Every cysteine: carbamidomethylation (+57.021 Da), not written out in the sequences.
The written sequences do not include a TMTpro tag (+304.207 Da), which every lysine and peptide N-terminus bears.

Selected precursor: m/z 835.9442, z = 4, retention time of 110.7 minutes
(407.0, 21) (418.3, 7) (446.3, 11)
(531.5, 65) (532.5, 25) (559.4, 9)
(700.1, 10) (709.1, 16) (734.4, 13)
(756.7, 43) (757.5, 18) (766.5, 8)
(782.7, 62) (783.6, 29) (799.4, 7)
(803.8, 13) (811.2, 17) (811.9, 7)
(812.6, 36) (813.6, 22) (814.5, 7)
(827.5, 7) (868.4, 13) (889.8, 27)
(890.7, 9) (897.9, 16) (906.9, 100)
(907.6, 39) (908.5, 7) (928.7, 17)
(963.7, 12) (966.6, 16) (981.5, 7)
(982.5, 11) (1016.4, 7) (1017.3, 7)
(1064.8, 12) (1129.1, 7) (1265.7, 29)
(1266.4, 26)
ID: LLPPGDTSEDSLFTPRPGEGSAPGVLPSSR
Confidence: probable
Elemental formula: C140[13C]7H235N37[15N]2O49
Precursor mass error: +6.1 ppm
Bond coverage: 9 of 29
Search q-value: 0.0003
Protein match: Pleckstrin homology domain-containing family A member 2 (PLEKHA2, Q9HB19)
Position in protein: 367-396
Neutral mass: 3339.748 Da
Matched peaks: 407.0: y8++, 418.3: b1, 446.3: y4, 531.5: b2, 532.5: b2 iso1, 559.4: y5, 709.1: b11++, 782.7: y16++ or b5, 812.6: y8, 813.6: y8 iso1, 889.8: b14++, 897.9: y18-H2O++ or b6, 906.9: y18++, 1016.4: b16++

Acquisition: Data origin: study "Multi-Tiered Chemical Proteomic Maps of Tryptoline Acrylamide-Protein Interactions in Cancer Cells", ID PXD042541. The sample originates from Homo sapiens. Recorded for this sample: strain: Ramos; material: cells. The digestion used trypsin. The fragments were produced by CID. Fragment m/z values are accurate only to about 0.5.